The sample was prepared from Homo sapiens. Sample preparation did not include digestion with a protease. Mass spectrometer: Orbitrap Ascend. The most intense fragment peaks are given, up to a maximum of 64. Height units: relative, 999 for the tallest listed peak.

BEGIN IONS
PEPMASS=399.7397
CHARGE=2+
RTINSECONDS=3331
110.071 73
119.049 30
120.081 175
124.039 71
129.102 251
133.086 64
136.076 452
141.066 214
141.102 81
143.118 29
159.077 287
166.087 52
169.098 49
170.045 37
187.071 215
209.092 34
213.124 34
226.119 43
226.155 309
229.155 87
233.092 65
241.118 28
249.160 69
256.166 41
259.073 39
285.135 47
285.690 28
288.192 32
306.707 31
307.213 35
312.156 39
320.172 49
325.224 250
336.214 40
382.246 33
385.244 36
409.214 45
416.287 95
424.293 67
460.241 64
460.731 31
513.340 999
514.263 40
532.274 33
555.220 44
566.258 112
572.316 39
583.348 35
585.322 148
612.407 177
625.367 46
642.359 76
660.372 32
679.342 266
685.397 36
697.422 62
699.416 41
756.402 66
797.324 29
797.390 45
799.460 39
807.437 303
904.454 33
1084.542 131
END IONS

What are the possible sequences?
GEVPKVGL, firm, 98%

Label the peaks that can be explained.
y3: 288.192
y4: 416.287
y5: 513.340
y6: 612.407
y6^2: 306.707
b2: 187.071
a2: 159.077
internal VPK: 325.224
internal PKVG: 382.246
internal VPKV: 424.293

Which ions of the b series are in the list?
b2.

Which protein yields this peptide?
CDK5 regulatory subunit-associated protein 2 (CDK5RAP2, Q96SN8), residues 861 to 868.

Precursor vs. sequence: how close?
+0.2 ppm, based on a calculated m/z of 399.7396.